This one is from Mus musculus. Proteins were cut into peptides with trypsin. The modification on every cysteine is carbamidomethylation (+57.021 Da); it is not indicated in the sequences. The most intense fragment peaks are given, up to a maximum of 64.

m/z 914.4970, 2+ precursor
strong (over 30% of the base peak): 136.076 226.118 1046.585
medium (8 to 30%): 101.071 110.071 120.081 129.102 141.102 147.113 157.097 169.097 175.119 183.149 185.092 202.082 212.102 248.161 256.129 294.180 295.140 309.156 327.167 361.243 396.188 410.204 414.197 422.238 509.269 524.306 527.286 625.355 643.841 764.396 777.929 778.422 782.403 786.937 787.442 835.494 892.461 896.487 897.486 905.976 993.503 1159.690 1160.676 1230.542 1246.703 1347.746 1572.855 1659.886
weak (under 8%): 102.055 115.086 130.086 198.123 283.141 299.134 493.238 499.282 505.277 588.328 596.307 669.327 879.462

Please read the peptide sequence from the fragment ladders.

Charge 2+ and m/z 914.4970 put the neutral mass of the precursor at 1826.979 Da.

y-ion ladder, read starting at the C-terminus, from H2O plus a proton (19.018):
y1 147.113: +128.095 = K
y2 248.161: +101.048 = T
y3 361.243: +113.082 = L/I
y4 524.306: +163.063 = Y
y5 625.355: +101.049 = T
y7 835.494: +210.139 = perhaps L/I + P (order unknown)
y9 1046.585: +211.091 = perhaps N + P (order unknown)
y11 1246.703: +200.118 = perhaps L/I + S, or T + V (order unknown)
y12 1347.746: +101.043 = T
y14 1572.855: +225.109 = perhaps P + Q (order unknown)
y15 1659.886: +87.031 = S
Delta (MH+ - last y): 168.10 = perhaps A + P (order unknown)

From a start of one proton (1.007), the b ions read from the N-terminal end:
b2 169.097: +168.090 = perhaps A + P (order unknown)
b3 256.129: +87.032 = S
b ion 669.327: +413.198 = a gap of unknown composition
b ion 782.403: +113.076 = L/I
b ion 879.462: +97.059 = P
b ion 993.503: +114.041 = N

Given the precursor mass, the b ion at 669.327 and the y ion at 1246.703 break bonds that are 87.04 apart: S

These steps get as far as [gap 168.090]S[gap 225.109]TSLPN[gap 210.139]TYLTK, leaving the gaps open. Read L as L or I.

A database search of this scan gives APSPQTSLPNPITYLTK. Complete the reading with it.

168.090 Da is AP, whose residues add up to 168.090.
225.109 Da is PQ, whose residues add up to 225.111.
210.139 Da is PI, whose residues add up to 210.137.
The whole peptide comes to 1826.978 Da, against 1826.979 measured.

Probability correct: 99%
Annotated peaks: 147.11 y1, 248.16 y2, 361.24 y3, 524.31 y4, 625.36 y5, 835.49 y7, 1046.59 y9, 1159.69 y10, 1246.70 y11, 1347.75 y12, 1572.86 y14, 786.94 y14++, 1659.89 y15, 169.10 b2, 256.13 b3, 669.33 b7, 782.40 b8, 879.46 b9, 993.50 b10, 129.10 y1-H2O, 130.09 y1-NH3, 777.93 y14-H2O++, 778.42 y14-NH3++, 764.40 b8-H2O, 141.10 a2, 905.98 parent-NH3++, 157.10 internal PS-CO, 185.09 internal PS, 198.12 internal PQ-CO, 212.10 internal PN, 226.12 internal PQ, 309.16 internal PNP, 327.17 internal PQT, 410.20 internal PSPQ, 414.20 internal SPQT, 422.24 internal LPNP, 527.29 internal PQTSL, 101.07 imm Q, 136.08 imm Y, 787.44 y14++ isotope